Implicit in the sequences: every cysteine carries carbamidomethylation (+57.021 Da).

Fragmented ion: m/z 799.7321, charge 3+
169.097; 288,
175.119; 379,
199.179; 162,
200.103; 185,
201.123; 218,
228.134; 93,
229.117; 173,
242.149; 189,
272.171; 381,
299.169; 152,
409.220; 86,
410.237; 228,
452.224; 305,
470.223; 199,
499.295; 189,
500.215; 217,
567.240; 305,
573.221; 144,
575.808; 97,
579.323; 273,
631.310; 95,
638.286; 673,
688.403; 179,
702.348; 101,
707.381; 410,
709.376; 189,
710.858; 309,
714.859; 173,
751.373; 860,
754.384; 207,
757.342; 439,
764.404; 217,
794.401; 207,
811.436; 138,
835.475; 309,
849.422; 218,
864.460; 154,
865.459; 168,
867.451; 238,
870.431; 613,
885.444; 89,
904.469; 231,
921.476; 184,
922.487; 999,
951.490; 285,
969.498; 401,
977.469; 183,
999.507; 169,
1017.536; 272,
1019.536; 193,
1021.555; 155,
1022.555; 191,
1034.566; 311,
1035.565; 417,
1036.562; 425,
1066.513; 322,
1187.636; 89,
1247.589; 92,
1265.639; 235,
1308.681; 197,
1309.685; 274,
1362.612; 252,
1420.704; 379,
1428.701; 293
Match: EVMSAIAQFPGTVDSILADYNR
Reliability: 99%
Modified residues: none; Molecular formula: C105H165N27O35S; Mass error: +2.6 ppm; Explained intensity: 29%; Bonds covered: 11 of 21; Species: Pseudomonas aeruginosa; Measured neutral mass: 2396.174 Da
Annotated peaks:
169.097; 288 <?>,
175.119; 379 <y1>,
199.179; 162 <?>,
200.103; 185 <?>,
201.123; 218 <a2>,
228.134; 93 <?>,
229.117; 173 <b2>,
242.149; 189 <?>,
272.171; 381 <?>,
299.169; 152 <?>,
409.220; 86 <?>,
410.237; 228 <?>,
452.224; 305 <y3>,
470.223; 199 <int. PGTVD>,
499.295; 189 <?>,
500.215; 217 <b5-H2O>,
567.240; 305 <?>,
573.221; 144 <?>,
575.808; 97 <?>,
579.323; 273 <?>,
631.310; 95 <b6>,
638.286; 673 <y5>,
688.403; 179 <?>,
702.348; 101 <b7>,
707.381; 410 <?>,
709.376; 189 <?>,
710.858; 309 <y13 2+>,
714.859; 173 <?>,
751.373; 860 <y6>,
754.384; 207 <?>,
757.342; 439 <?>,
764.404; 217 <?>,
794.401; 207 <?>,
811.436; 138 <?>,
835.475; 309 <?>,
849.422; 218 <?>,
864.460; 154 <y7>,
865.459; 168 <?>,
867.451; 238 <?>,
870.431; 613 <?>,
885.444; 89 <?>,
904.469; 231 <?>,
921.476; 184 <?>,
922.487; 999 <?>,
951.490; 285 <y8>,
969.498; 401 <?>,
977.469; 183 <b9>,
999.507; 169 <?>,
1017.536; 272 <?>,
1019.536; 193 <?>,
1021.555; 155 <?>,
1022.555; 191 <?>,
1034.566; 311 <?>,
1035.565; 417 <?>,
1036.562; 425 <?>,
1066.513; 322 <y9>,
1187.636; 89 <?>,
1247.589; 92 <?>,
1265.639; 235 <?>,
1308.681; 197 <?>,
1309.685; 274 <?>,
1362.612; 252 <?>,
1420.704; 379 <y13>,
1428.701; 293 <?>
Likely also present: QAGVHIESVLPALQQLAQGGTAVGTGINAHPR, charge 4, m/z 798.43; its peaks: 200.103 (b2) | 272.171 (y2) | 865.459 (y8) | 921.476 (b9) | 922.487 (y9) | 1021.555 (y10) | 1034.566 (b10)

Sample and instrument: The sample material stems from Pseudomonas aeruginosa PAO1. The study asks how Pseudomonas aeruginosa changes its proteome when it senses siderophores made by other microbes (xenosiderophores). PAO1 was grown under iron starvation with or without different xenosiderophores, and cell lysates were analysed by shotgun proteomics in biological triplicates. The sample: strain: PAO1; material: cell lysate; medium: iron-starvation medium. Proteins were cut into peptides with trypsin. Data acquired on Q Exactive.